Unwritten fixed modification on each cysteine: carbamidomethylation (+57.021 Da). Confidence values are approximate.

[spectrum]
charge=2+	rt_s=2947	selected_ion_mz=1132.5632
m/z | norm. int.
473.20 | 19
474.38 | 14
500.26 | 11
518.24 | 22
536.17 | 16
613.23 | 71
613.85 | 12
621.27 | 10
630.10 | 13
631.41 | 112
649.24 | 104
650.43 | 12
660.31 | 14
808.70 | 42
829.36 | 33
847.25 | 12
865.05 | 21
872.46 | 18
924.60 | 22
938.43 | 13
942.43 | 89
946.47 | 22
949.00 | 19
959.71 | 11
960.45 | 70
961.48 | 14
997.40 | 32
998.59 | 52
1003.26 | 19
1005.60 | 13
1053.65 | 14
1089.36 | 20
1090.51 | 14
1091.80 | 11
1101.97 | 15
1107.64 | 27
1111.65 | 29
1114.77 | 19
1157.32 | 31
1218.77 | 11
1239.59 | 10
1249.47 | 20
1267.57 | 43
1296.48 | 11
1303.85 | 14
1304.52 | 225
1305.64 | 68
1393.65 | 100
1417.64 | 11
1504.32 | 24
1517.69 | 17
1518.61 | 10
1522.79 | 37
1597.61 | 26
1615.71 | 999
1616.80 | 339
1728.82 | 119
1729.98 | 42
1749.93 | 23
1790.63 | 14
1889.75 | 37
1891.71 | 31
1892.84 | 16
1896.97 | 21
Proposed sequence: GTTLYIPTIFCSYSGEVLDK
Reliability: confident
PTMs: only the fixed ones | Molecular formula: C103H158N22O33S | Monoisotopic mass: 2263.1082 Da | Precursor error: +1.6 ppm | Explained intensity: 76% | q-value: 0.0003 | Residues whose order the peaks leave open: G1-L4, P7-I9, S12-Y13, G15-V17, L18-K20
What each peak is: b5-H2O (518.24), b6-H2O (631.41), b6 (649.24), b6 iso1 (650.43), y6 (660.31), b8-H2O (829.36), y15++ (865.05), b9-H2O (942.43), y16++ (946.47), b9 (960.45), b9 iso1 (961.48), y9 (997.40), b10 (1107.64), y10 (1157.32), b11 (1267.57), y11 (1304.52), y11 iso1 (1305.64), b13 (1517.69), y14-H2O (1597.61), y14 (1615.71), y14 iso1 (1616.80), y15 (1728.82), y15 iso1 (1729.98), b17 (1889.75), y16 (1891.71), y16 iso1 (1892.84)

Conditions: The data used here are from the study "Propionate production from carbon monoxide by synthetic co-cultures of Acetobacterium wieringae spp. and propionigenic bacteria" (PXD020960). The study's record names Acetobacterium wieringae and Anaerotignum neopropionicum DSM 3847. Sample conditions: strain: Acetobacterium wieringae strain JM + Anaerotignum neopropionicum DSM 3847; material: cell pellet; treatment: carbon monoxide with 20 mM acetate; medium: basal medium with 1 mM formate, 0.1 g/L yeast extract, 20 mM acetate, CO/N2/CO2 (50:30:20) headspace; time: day 4; extract: SDS lysate, in-gel trypsin digest; fraction: gel slice 1. Proteolysis: trypsin. Spectra were acquired by CID fragmentation; the instrument was LTQ Orbitrap. MS2 resolution: low (0.5 m/z tolerance).